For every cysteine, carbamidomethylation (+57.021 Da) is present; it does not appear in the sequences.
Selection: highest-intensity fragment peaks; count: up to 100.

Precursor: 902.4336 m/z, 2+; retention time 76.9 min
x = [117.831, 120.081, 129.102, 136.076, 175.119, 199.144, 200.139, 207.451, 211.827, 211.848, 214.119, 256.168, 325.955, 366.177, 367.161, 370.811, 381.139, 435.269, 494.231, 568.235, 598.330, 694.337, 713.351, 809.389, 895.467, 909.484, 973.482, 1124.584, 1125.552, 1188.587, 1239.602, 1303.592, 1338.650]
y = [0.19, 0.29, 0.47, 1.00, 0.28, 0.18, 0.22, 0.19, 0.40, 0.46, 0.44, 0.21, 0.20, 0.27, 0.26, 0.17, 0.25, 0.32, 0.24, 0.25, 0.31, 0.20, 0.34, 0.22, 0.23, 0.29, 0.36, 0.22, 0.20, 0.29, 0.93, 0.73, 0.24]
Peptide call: VNSTVDSQM(+15.99)LDYFLR (high, 99%)
Modified residues: oxidation on M9
Elemental formula: C78H122N20O27S
Precursor mass error: +1.0 ppm
Matched intensity: 51%
Backbone bonds with an ion: 8 of 14
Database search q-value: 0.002
From protein: Glutamine--tRNA ligase (glnS, Q188C8)
Residues: 317-331
Observed mass: 1802.853 Da
Fragment assignments:
  120.08 imm(F)
  136.08 imm(Y)
  175.12 y1
  214.12 b2
  435.27 y3
  598.33 y4
  713.35 y5
  909.48 y7-CH4SO
  973.48 y7
  1188.59 y9
  1239.60 y10-CH4SO
  1303.59 y10

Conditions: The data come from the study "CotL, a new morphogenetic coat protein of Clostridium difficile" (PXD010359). The biological source of the sample is Clostridioides difficile 630. Conditions of this sample: strain: 630; material: spores; extract: total spore proteins, urea 8 M. Protease: trypsin. Peptides were fragmented with HCD and the spectra were recorded on Q Exactive HF.